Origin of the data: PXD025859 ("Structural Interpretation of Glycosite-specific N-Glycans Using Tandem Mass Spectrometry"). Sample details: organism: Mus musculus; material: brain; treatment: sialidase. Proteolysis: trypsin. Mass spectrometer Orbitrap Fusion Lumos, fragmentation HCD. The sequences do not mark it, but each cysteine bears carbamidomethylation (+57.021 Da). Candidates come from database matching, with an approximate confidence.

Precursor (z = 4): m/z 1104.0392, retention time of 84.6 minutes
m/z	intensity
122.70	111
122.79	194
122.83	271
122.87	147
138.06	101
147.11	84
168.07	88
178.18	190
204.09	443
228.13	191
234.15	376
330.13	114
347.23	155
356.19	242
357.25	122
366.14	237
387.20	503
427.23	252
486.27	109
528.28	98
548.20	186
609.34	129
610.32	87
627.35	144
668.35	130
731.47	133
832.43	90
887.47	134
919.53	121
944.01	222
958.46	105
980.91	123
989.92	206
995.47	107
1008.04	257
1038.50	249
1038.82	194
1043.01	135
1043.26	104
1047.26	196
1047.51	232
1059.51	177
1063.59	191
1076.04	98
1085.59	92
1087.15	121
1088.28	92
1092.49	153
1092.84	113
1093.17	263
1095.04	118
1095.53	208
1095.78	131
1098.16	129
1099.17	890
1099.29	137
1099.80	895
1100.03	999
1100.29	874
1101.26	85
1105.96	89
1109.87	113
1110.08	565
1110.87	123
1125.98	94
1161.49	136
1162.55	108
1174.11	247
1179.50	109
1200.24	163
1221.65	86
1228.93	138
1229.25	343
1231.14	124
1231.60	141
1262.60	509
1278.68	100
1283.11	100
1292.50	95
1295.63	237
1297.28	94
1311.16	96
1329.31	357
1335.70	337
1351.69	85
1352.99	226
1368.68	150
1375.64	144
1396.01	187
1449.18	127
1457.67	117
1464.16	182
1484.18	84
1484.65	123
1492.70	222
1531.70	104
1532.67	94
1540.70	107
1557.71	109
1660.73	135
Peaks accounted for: 147.11 y1, 357.25 y3, 1038.50 y18++, 1095.04 y19++, 1283.11 y22++, 1375.64 y24++, 1228.93 y32+++, 1262.60 y33+++, 1295.63 y34+++, 1329.31 y35+++, 1352.99 y36+++, 228.13 b2, 356.19 b3, 427.23 b4, 528.28 b5, 627.35 b6, 609.34 b6-H2O, 610.32 b6-NH3, 1335.70 b13-NH3, 668.35 b13-NH3++, 1099.29 p-H2O++++, 1229.25 y32+++ 13C
Peptide candidates:
- LNQATVTSNRPGLFYGQCSEICGSN[+0.9840]HSFMPIVLEM[+15.9949]VPLK selected as M+1 [45%]
- LNQATVTSN[+0.9840]RPGLFYGQCSEICGSN[+0.9840]HSFM[+15.9949]PIVLEMVPLK [15%]
- LNQATVTSN[+0.9840]RPGLFYGQCSEICGSN[+0.9840]HSFMPIVLEM[+15.9949]VPLK [10%]
- LNQATVTSNRPGLFYGQ[+0.9840]CSEICGSN[+0.9840]HSFMPIVLEM[+15.9949]VPLK [10%]
Neutral mass: 4412.128 Da (M+1 peak)